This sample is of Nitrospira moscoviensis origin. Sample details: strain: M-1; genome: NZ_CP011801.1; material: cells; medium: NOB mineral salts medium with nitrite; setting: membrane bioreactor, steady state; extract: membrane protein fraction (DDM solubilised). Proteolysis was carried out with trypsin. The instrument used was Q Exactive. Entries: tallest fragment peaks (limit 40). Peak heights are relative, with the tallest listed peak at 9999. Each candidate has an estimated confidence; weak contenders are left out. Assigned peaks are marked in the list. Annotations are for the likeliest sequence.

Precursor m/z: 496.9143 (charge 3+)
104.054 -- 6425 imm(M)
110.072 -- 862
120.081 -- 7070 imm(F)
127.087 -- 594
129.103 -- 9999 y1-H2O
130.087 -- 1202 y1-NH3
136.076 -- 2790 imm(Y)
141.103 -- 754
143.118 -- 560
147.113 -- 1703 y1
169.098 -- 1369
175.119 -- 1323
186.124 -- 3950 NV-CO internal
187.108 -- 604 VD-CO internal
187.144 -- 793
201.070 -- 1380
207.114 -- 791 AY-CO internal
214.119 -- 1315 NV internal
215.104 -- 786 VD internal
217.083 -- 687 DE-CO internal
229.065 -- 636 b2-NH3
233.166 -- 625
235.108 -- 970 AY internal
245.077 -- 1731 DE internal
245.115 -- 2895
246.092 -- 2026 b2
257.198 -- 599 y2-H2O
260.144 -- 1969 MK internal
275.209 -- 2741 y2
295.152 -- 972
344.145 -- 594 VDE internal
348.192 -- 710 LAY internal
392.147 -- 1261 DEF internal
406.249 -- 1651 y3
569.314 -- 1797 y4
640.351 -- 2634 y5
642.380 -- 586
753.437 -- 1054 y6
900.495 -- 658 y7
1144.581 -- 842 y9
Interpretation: MNVDEFLAYMKK [99%]
Modifications: none
Molecular formula: C67H105N15O19S2
Protein: ATP citrate lyase, alpha subunit (aclA, A0A0K2G940)
Taxon: Nitrospira moscoviensis
Residues whose order the peaks leave open: M1-N2, D4-E5